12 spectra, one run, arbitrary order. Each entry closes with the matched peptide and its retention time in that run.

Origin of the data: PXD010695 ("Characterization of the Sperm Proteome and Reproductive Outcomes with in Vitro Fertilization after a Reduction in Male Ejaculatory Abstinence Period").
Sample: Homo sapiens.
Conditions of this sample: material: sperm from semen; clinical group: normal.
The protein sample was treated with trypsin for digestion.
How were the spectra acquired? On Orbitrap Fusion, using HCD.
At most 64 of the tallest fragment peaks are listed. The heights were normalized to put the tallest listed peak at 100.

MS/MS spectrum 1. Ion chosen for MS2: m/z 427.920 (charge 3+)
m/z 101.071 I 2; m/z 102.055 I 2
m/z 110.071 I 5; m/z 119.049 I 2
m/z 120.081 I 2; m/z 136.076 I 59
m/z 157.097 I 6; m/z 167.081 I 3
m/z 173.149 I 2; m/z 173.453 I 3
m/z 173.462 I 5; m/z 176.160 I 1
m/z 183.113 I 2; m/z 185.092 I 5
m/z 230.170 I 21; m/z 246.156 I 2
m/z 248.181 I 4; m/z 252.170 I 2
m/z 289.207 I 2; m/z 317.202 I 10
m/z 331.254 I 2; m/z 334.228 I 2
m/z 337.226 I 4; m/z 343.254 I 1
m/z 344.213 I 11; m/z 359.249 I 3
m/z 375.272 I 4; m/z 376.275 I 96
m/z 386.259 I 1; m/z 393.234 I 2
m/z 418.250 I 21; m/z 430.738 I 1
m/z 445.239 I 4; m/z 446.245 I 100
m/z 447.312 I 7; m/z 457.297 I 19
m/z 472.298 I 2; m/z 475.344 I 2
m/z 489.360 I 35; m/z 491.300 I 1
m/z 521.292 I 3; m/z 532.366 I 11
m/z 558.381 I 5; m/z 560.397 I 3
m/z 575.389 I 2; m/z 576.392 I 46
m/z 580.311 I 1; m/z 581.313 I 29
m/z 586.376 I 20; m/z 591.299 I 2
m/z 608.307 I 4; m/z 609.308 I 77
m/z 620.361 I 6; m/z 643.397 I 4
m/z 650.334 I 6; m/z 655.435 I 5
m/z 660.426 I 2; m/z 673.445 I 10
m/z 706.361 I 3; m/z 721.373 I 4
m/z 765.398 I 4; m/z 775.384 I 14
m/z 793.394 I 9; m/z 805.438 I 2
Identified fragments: immonium E at 102.055, immonium Y at 136.076, int(PS-CO) at 157.097, int(PS-H2O) at 167.081, int(PS) at 185.092, cleaved tag at 230.170, a1 at 289.207, b1 at 317.202, y4++ at 337.226, y1-NH3 at 359.249, y1 at 376.275, a2 at 418.250, b2 at 446.245, y2 at 489.360, y3-H2O at 558.381, y3 at 576.392, a3 at 581.313, b3-H2O at 591.299, b3 at 609.308, y4-H2O at 655.435, y4 at 673.445, b4 at 706.361, a5 at 765.398, b5-H2O at 775.384, b5 at 793.394
Peptide call: (tmt)-SEYPSIK(tmt) (prob. 0.99)
tR = 19.4 min

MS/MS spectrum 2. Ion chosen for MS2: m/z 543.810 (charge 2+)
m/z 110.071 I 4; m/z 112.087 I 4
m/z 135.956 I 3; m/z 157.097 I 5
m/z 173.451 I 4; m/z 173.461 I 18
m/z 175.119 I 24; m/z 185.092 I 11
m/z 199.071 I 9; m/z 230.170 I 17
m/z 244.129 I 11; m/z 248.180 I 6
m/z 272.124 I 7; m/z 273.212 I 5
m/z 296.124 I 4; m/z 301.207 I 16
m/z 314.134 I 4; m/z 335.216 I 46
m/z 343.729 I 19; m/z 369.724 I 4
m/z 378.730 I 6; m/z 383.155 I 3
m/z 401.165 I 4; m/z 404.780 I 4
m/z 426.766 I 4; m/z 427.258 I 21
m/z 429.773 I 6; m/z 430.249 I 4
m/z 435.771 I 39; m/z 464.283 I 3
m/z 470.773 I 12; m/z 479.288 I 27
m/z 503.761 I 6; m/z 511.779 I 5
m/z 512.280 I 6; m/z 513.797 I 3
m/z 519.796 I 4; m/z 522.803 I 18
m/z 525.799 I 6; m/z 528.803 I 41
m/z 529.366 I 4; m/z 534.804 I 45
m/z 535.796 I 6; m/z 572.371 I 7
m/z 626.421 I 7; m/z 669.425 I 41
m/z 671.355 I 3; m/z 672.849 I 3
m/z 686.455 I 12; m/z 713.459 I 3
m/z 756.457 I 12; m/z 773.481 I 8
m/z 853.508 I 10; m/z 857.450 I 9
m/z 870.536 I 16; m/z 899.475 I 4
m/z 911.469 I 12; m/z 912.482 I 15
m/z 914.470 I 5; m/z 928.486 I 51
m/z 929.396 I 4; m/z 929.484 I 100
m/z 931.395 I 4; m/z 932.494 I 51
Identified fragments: immonium R-NH3 at 112.087, int(SP-CO) at 157.097, y1 at 175.119, int(SP) at 185.092, b2-H2O at 199.071, cleaved tag at 230.170, int(SPS) at 272.124, b3-H2O at 296.124, b3 at 314.134, y4-NH3++ at 335.216, y4++ at 343.729, y5-NH3++ at 378.730, b4-H2O at 383.155, b4 at 401.165, y6-H2O++ at 426.766, y6-NH3++ at 427.258, y6++ at 435.771, y7-NH3++ at 470.773, y7++ at 479.288, prec-H2O++ at 534.804, y3-NH3 at 572.371, y4-NH3 at 669.425, y4 at 686.455, y5-NH3 at 756.457, y5 at 773.481, y6-NH3 at 853.508, y6 at 870.536
Peptide call: (ac)-SSPSPGK(tmt)R (prob. 0.99)
tR = 8.7 min

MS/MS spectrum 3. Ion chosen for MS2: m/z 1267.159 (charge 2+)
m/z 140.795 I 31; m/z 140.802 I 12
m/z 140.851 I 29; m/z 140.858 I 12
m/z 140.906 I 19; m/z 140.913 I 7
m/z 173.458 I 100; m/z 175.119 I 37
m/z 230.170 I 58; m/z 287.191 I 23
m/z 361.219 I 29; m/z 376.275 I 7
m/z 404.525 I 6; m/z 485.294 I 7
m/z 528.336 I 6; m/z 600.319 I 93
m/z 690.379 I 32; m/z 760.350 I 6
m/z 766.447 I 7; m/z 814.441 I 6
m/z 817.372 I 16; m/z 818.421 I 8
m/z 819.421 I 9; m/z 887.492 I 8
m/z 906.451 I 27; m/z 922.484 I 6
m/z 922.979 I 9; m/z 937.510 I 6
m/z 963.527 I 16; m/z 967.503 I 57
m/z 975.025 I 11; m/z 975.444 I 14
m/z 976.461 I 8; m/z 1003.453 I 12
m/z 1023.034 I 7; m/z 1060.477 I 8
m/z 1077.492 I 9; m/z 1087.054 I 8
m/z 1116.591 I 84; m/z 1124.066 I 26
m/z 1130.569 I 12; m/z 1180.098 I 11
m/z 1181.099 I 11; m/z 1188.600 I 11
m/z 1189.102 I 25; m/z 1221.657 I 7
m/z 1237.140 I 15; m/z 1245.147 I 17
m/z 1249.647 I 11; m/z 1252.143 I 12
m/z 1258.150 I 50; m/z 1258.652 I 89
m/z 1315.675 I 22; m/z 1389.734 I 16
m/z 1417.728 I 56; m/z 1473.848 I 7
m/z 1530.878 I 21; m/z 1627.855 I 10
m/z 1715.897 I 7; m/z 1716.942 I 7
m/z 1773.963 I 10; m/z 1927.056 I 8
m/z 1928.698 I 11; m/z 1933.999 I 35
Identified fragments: y1 at 175.119, cleaved tag at 230.170, b1 at 287.191, y3 at 361.219, b3 at 485.294, b4 at 600.319, y6 at 690.379, b5 at 760.350, b11++ at 814.441, b6 at 817.372, y7 at 819.421, y14++ at 887.492, y8 at 906.451, b13++ at 922.484, b13++ M+1 at 922.979, y15++ at 967.503, b7 at 1003.453, b8 at 1060.477, b16++ at 1087.054, y10 at 1116.591, y18++ at 1124.066, b17++ at 1130.569, b18++ at 1180.098, prec-H2O++ at 1258.150, prec-NH3++ at 1258.652, a9 at 1389.734, b9 at 1417.728, y11 at 1473.848, y12 at 1530.878, b11 at 1627.855, y13 at 1716.942, y14 at 1773.963, y15 at 1933.999
Peptide call: (tmt)-GPTDC(cam)GWGK(tmt)PISESLESVR (prob. 0.99)
tR = 26.2 min

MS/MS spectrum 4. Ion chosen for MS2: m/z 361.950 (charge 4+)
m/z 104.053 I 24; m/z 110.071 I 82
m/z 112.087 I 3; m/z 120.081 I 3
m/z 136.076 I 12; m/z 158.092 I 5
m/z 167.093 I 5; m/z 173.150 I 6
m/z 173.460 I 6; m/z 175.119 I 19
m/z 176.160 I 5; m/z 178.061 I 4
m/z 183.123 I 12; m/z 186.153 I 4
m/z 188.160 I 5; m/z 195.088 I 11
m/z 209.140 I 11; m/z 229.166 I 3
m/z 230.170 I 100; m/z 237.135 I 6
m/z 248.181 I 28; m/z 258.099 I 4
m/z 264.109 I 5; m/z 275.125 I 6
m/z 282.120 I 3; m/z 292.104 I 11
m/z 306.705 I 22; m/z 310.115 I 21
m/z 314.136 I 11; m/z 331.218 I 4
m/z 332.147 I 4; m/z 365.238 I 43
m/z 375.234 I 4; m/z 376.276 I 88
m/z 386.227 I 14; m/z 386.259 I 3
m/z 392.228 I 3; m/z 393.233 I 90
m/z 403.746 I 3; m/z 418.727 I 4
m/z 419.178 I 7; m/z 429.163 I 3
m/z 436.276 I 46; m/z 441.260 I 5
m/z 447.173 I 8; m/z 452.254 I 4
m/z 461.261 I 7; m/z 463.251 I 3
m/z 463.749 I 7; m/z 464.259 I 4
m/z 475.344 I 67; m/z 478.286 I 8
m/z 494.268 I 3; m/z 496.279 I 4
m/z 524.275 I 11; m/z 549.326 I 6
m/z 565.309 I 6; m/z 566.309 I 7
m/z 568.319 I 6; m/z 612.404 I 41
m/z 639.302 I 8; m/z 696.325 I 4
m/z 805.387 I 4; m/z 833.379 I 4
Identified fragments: immonium M at 104.053, immonium H at 110.071, immonium Y at 136.076, int(GH-CO) at 167.093, int(GH) at 195.088, int(HV-CO) at 209.140, cleaved tag at 230.170, int(HV) at 237.135, int(HH) at 275.125, y3++ at 306.705, int(DGH) at 310.115, int(GHH) at 332.147, a1 at 365.238, y4++ at 375.234, y1 at 376.276, b1 at 393.233, y5++ at 403.746, int(DGHH) at 447.173, y6-H2O++ at 452.254, y6++ at 461.261, y2 at 475.344, a2 at 496.279, b2 at 524.275, y3 at 612.404, b3 at 639.302, b4 at 696.325, a5 at 805.387, b5 at 833.379
Peptide call: (tmt)-YMDGHHVK(tmt) (prob. 0.99)
tR = 12.4 min

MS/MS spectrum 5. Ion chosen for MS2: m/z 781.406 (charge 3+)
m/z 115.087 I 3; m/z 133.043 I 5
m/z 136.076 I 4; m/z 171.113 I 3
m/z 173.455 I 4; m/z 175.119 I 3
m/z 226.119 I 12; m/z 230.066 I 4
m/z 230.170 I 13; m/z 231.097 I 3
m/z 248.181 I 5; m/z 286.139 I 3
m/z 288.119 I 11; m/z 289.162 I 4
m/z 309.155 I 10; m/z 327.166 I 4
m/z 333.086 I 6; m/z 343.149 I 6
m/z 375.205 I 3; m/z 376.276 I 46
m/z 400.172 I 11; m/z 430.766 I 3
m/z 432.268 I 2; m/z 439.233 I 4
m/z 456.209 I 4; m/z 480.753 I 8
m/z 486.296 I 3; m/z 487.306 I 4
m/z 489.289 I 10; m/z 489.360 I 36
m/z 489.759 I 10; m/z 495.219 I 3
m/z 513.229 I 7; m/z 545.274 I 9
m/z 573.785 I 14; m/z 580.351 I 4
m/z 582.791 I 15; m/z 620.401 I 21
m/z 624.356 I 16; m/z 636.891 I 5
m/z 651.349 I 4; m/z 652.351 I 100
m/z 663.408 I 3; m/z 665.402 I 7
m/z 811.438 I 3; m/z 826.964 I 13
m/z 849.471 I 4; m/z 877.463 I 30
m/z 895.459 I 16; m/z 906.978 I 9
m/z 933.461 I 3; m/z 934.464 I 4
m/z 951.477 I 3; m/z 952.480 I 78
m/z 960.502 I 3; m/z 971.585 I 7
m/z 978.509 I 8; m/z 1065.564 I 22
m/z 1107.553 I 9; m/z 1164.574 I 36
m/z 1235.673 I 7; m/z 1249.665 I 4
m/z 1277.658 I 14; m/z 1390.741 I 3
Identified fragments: immonium C(cam) at 133.043, immonium Y at 136.076, int(GL) at 171.113, int(PQ) at 226.119, cleaved tag at 230.170, int(TE) at 231.097, int(LGD) at 286.139, int(TEG) at 288.119, int(PQT-H2O) at 309.155, int(PQT) at 327.166, int(GDC(cam)) at 333.086, y1 at 376.276, b2 at 432.268, int(PQTE) at 456.209, b3 at 489.289, y2 at 489.360, int(PQTEG) at 513.229, y3 at 620.401, a4 at 624.356, b4 at 652.351, a6 at 849.471, b6 at 877.463, y5 at 895.459, y6-H2O at 934.464, y6 at 952.480, b7-H2O at 960.502, b7 at 978.509, y7 at 1065.564, b8 at 1107.553, b9 at 1164.574, y9 at 1235.673, a10 at 1249.665, b10 at 1277.658, b11 at 1390.741
Peptide call: (tmt)-TTGYPQTEGLLGDC(cam)MLK(tmt) (prob. 0.90)
tR = 29.6 min

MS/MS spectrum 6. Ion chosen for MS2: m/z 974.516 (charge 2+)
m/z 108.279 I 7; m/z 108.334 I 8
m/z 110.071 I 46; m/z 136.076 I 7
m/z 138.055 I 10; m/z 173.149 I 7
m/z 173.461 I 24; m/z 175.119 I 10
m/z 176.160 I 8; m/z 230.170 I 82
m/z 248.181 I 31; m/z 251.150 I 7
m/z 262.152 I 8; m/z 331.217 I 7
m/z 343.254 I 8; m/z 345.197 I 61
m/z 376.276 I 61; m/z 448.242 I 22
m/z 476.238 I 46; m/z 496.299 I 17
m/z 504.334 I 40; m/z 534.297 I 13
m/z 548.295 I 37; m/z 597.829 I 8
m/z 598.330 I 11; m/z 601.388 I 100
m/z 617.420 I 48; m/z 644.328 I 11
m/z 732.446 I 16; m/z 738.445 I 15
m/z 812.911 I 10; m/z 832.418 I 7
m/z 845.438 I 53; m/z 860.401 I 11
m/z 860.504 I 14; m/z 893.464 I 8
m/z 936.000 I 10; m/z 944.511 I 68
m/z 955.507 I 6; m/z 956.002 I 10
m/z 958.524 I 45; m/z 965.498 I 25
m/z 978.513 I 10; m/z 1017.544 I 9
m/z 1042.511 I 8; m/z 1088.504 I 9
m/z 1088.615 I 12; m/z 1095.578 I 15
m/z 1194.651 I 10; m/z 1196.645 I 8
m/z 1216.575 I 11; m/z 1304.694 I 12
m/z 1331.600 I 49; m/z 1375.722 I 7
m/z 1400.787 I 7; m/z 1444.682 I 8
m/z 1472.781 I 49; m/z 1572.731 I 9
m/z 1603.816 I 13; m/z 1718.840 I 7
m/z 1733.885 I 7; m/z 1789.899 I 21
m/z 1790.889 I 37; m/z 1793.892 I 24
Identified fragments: cleaved tag at 230.170, b1 at 345.197, y1 at 376.276, a2 at 448.242, b2 at 476.238, y2 at 504.334, y3 at 617.420, b4 at 644.328, y4 at 732.446, b6 at 860.401, y5 at 860.504, prec-H2O++ at 965.498, b8 at 1088.504, y7 at 1088.615, b9 at 1216.575, y9 at 1304.694, b10 at 1331.600, y10 at 1375.722, b11 at 1444.682, y11 at 1472.781, b12 at 1572.731, y12 at 1603.816
Peptide call: (tmt)-DMPASEDLQDLQK(tmt) (prob. 0.90)
tR = 24.7 min

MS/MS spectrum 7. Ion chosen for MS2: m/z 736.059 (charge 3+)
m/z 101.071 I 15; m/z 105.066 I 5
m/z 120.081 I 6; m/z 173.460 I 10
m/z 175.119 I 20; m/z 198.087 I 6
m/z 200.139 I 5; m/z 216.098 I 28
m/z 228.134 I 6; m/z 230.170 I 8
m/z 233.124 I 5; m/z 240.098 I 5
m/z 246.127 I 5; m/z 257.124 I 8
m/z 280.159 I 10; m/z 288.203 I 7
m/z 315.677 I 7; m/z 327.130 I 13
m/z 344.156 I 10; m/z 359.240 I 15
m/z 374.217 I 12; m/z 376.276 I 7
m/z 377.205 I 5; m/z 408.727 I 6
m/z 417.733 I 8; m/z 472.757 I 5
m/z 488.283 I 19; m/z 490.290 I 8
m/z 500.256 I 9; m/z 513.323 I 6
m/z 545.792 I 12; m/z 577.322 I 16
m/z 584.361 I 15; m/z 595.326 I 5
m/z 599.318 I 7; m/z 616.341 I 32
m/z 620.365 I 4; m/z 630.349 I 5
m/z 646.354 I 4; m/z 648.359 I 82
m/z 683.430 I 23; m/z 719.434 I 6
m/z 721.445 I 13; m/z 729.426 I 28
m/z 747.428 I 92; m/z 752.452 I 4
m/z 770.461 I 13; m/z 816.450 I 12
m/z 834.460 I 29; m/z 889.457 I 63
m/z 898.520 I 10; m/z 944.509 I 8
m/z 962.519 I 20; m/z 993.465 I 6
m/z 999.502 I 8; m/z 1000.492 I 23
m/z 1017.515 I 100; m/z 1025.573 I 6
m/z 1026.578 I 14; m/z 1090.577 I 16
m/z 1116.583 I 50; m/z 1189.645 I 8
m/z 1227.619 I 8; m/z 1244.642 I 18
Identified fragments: immonium Q at 101.071, y1 at 175.119, int(SQ-H2O) at 198.087, int(QV-CO) at 200.139, int(SQ) at 216.098, int(QV) at 228.134, cleaved tag at 230.170, int(QQ) at 257.124, y2 at 288.203, int(SQQ) at 344.156, y3 at 359.240, b1 at 377.205, y4 at 488.283, b2 at 490.290, y8-H2O++ at 500.256, b3-CH4SO at 513.323, b3 at 577.322, b4-CH4SO at 584.361, y5-NH3 at 599.318, y5 at 616.341, a4 at 620.365, b4-H2O at 630.349, b4 at 648.359, b5-CH4SO at 683.430, a5 at 719.434, y6 at 729.426, b5 at 747.428, b6-CH4SO at 770.461, b6-H2O at 816.450, b6 at 834.460, y7 at 889.457, b7-CH4SO at 898.520, b7-H2O at 944.509, b7 at 962.519, y8-H2O at 999.502, y8-NH3 at 1000.492, y8 at 1017.515, b8-CH4SO at 1026.578, b8 at 1090.577, y9 at 1116.583, b9 at 1189.645, y10-NH3 at 1227.619, y10 at 1244.642
Peptide call: (tmt)-M(ox)LSAVSQQVQC(cam)IQEALR (prob. 0.99)
tR = 32.3 min

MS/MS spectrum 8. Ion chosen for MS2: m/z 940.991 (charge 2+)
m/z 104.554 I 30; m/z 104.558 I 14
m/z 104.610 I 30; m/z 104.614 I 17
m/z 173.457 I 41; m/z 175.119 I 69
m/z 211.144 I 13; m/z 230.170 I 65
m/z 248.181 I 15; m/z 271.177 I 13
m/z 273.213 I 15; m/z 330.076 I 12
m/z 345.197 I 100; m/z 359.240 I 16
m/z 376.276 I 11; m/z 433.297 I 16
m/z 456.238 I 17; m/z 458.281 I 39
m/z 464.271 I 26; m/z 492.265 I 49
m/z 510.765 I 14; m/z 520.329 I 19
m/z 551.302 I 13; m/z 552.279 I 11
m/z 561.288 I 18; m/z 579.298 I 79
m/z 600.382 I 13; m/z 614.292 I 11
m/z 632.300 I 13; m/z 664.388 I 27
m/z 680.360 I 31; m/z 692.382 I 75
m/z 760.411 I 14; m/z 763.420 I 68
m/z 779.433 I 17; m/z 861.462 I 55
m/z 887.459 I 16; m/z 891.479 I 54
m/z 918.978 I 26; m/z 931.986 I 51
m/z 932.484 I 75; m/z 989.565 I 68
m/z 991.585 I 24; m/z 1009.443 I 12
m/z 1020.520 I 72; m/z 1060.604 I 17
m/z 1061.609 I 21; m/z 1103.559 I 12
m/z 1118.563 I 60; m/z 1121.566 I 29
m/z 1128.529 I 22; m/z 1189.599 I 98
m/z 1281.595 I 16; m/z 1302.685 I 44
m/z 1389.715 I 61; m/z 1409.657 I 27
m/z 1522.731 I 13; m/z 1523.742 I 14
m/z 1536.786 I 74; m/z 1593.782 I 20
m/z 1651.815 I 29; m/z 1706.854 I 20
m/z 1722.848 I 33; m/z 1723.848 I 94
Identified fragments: y1 at 175.119, cleaved tag at 230.170, y2-NH3 at 271.177, b1 at 345.197, y3 at 359.240, a2 at 464.271, b2 at 492.265, a3 at 551.302, b3-H2O at 561.288, b3 at 579.298, y5 at 600.382, a4 at 664.388, b4 at 692.382, y6 at 760.411, b5 at 763.420, y7 at 861.462, b6 at 891.479, prec-H2O++ at 931.986, prec-NH3++ at 932.484, b7 at 1020.520, b8-H2O at 1103.559, y9 at 1118.563, b8 at 1121.566, y10 at 1189.599, b9 at 1281.595, y11 at 1302.685, y12 at 1389.715, b10 at 1409.657, b11 at 1522.731, b11 M+1 at 1523.742, y13 at 1536.786, b12 at 1593.782, b13 at 1706.854
Peptide call: (tmt)-DFSLAQETC(cam)QLAIR (prob. 0.99)
tR = 29.0 min

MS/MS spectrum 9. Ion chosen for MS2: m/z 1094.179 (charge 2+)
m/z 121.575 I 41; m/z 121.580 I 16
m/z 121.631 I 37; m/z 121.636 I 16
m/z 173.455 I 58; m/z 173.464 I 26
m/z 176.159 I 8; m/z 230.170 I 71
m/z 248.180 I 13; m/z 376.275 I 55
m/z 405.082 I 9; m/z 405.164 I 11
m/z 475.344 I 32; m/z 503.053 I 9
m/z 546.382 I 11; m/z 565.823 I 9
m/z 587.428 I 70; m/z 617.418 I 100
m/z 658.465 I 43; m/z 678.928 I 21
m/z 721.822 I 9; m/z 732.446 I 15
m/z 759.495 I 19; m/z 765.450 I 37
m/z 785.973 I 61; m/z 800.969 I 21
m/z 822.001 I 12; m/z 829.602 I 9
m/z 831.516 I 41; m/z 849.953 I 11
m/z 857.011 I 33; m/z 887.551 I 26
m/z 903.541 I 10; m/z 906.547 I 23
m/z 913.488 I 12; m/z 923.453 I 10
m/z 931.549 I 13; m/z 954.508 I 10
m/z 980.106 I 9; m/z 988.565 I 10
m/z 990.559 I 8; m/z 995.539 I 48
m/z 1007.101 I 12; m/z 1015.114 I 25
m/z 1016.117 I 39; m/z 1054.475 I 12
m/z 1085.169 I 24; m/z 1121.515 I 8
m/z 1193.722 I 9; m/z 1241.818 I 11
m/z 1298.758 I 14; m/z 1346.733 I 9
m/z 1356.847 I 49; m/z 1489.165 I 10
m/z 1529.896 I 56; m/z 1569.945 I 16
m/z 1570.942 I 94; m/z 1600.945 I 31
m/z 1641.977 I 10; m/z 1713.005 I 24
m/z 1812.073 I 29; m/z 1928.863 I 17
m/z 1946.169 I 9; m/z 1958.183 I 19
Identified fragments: cleaved tag at 230.170, y1 at 376.275, y2 at 475.344, y3 at 546.382, b1 at 587.428, y4 at 617.418, b2 at 658.465, b6++ at 678.928, y5 at 732.446, y10++ at 765.450, b8++ at 785.973, y11++ at 800.969, y6 at 831.516, b10++ at 857.011, b11++ at 906.547, int(PK(tmt)EDVD) at 913.488, prec-H2O++ at 1085.169, b5 at 1241.818, b6 at 1356.847, y10 at 1529.896, b8 at 1570.942, b9 at 1641.977, b10 at 1713.005, b11 at 1812.073
Peptide call: (tmt)-K(tmt)APK(tmt)EDVDAAVK(tmt) (prob. 0.99)
tR = 16.7 min

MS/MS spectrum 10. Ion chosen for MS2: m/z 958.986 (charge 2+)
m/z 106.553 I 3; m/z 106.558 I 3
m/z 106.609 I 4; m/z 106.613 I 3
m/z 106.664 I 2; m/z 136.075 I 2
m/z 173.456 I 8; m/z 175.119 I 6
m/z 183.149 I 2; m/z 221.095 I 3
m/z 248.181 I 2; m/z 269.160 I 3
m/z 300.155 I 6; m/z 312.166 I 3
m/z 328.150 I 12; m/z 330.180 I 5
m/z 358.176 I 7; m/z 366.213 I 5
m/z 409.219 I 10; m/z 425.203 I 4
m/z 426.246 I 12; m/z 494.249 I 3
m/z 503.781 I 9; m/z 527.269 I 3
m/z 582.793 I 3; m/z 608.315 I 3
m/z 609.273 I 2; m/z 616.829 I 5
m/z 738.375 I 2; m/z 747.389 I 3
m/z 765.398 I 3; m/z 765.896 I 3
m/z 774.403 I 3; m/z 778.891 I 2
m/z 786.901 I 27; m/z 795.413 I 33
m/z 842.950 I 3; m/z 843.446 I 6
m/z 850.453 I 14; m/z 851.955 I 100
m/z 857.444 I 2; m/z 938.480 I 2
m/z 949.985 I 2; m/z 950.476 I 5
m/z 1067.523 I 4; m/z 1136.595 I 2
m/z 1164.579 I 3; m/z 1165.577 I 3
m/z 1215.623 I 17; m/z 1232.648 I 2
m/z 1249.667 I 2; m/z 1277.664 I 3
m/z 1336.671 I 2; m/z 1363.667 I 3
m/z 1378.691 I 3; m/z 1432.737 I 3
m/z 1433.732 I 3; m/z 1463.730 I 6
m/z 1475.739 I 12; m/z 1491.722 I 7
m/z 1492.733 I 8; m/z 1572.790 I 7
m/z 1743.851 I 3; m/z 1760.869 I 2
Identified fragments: immonium Y at 136.075, y1 at 175.119, a3 at 300.155, y3-NH3 at 312.166, b3 at 328.150, int(PPY) at 358.176, y4-NH3 at 409.219, b4 at 425.203, y4 at 426.246, y9++ at 503.781, b10++ at 582.793, y11-NH3++ at 608.315, y11++ at 616.829, y13-NH3++ at 738.375, y14-NH3++ at 786.901, y14++ at 795.413, y15-H2O++ at 842.950, y15-NH3++ at 843.446, y8 at 850.453, y15++ at 851.955, prec-H2O++ at 949.985, prec-NH3++ at 950.476, b9 at 1067.523, b10 at 1164.579, b10 M+1 at 1165.577, y11-NH3 at 1215.623, y11 at 1232.648, b12 at 1363.667, y12-NH3 at 1378.691, a13 at 1463.730, y13-NH3 at 1475.739, b13 at 1491.722, b13 M+1 at 1492.733, y14-NH3 at 1572.790
Peptide call: (ac)-GDLPPYPERPAQQPPGR (prob. 0.99)
tR = 18.8 min

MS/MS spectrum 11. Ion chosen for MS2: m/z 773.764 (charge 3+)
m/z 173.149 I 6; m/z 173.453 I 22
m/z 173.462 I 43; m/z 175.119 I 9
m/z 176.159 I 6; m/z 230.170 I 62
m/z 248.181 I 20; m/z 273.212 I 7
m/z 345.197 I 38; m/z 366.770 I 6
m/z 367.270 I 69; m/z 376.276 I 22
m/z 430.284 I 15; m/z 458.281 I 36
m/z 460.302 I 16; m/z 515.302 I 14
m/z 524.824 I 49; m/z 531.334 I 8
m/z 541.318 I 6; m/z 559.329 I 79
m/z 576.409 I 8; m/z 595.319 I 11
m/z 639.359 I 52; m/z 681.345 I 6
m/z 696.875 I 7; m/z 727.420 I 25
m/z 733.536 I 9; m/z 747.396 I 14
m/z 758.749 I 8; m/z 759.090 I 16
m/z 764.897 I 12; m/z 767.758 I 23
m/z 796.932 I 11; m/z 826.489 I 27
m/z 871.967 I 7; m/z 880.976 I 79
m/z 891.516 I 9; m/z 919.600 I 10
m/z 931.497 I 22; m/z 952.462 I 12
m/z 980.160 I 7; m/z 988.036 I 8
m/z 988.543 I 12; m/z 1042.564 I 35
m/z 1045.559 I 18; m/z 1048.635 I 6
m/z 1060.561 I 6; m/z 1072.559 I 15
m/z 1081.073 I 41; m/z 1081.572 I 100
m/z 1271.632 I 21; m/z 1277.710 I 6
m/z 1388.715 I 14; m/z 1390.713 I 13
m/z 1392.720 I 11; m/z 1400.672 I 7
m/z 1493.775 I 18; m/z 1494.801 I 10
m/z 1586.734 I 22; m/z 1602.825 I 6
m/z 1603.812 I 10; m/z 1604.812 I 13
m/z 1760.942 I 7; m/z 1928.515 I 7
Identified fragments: cleaved tag at 230.170, b1 at 345.197, y2++ at 367.270, y1 at 376.276, a2 at 430.284, b2 at 458.281, y4++ at 460.302, y5++ at 524.824, a3 at 531.334, b3-H2O at 541.318, b3 at 559.329, y7++ at 639.359, y8++ at 696.875, b5 at 727.420, y2 at 733.536, y9++ at 747.396, prec-H2O+++ at 767.758, y10++ at 796.932, b6 at 826.489, y12-H2O++ at 871.967, y12++ at 880.976, y4 at 919.600, y13++ at 931.497, y14++ at 988.036, y14++ M+1 at 988.543, b8 at 1042.564, y5 at 1048.635, b10 at 1271.632, y7 at 1277.710, b11 at 1400.672, y9 at 1493.775, b13 at 1586.734, y12 at 1760.942
Peptide call: (tmt)-DLTPAVTDNDEADK(tmt)K(tmt) (prob. 0.90)
tR = 19.2 min

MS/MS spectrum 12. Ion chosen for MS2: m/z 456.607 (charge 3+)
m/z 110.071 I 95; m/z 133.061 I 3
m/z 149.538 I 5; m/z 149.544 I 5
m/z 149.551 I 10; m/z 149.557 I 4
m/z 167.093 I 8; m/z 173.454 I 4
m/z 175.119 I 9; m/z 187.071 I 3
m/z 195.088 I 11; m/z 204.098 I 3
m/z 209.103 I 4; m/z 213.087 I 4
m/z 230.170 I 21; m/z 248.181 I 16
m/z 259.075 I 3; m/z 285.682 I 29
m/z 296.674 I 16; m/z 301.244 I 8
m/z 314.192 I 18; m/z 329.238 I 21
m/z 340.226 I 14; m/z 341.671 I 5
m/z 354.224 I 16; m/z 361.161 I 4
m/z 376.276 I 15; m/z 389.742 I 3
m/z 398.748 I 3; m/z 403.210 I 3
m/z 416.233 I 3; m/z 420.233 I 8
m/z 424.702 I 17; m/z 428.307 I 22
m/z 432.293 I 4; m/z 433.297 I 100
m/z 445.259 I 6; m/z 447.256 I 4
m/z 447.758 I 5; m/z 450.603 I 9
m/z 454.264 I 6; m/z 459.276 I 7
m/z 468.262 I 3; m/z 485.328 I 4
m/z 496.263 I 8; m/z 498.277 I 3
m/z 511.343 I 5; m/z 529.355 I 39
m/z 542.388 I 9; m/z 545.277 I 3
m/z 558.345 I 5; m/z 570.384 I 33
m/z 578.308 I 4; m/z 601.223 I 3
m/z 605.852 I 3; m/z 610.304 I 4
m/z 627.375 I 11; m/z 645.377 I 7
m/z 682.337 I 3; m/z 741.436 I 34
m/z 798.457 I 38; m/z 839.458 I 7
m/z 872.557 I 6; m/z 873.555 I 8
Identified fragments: immonium H at 110.071, int(GH-CO) at 167.093, int(GH) at 195.088, int(PD) at 213.087, cleaved tag at 230.170, y3++ at 285.682, a1 at 301.244, y4++ at 314.192, b1 at 329.238, y1 at 376.276, y6++ at 420.233, b2 at 428.307, y2 at 433.297, prec-H2O+++ at 450.603, b7++ at 468.262, b3-H2O at 511.343, b3 at 529.355, y4 at 627.375, b5 at 741.436, b6 at 798.457, y6 at 839.458
Peptide call: (tmt)-VVTPDGHGK(tmt) (prob. 0.99)
tR = 13.5 min